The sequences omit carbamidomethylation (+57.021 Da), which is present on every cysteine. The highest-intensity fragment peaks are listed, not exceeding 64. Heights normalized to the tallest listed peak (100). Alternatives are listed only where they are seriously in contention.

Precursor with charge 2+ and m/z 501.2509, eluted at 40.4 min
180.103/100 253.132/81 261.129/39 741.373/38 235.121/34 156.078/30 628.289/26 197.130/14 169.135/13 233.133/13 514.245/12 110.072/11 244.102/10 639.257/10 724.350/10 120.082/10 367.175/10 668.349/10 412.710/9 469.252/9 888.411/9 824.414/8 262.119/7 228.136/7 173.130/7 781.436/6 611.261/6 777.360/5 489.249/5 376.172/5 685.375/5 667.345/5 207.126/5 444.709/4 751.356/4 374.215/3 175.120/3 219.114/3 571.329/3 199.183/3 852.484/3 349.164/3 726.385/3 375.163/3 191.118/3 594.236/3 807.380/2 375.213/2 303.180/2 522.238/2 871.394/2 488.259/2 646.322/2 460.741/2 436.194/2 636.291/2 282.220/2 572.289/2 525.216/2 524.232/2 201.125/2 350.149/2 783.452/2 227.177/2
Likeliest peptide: IM(ox)INFNPH
How sure: 0.99
Could also be: -
Modifications: oxidation on M2
Calculated mass: 1000.4800 Da
Intensity explained: 64%
Residues whose order the peaks leave open: none
Peak assignments: 110.07 (imm. H) | 120.08 (imm. F) | 156.08 (y1) | 197.13 (b2-CH4SO) | 228.14 (internal IN) | 233.13 (a2) | 235.12 (y2-H2O) | 253.13 (y2) | 261.13 (b2) | 262.12 (internal NF) | 349.16 (y3-H2O) | 350.15 (y3-NH3) | 367.18 (y3) | 374.22 (b3) | 412.71 (y7-CH4SO++) | 436.19 (y7-NH3++) | 444.71 (y7++) | 469.25 (parent-CH4SO++) | 488.26 (b4) | 489.25 (internal INFN) | 514.25 (y4) | 571.33 (b5-CH4SO) | 611.26 (y5-NH3) | 628.29 (y5) | 685.38 (b6-CH4SO) | 724.35 (y6-NH3) | 741.37 (y6) | 824.41 (y7-CH4SO) | 888.41 (y7)

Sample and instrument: Organism: Homo sapiens. Which fragmentation method? HCD.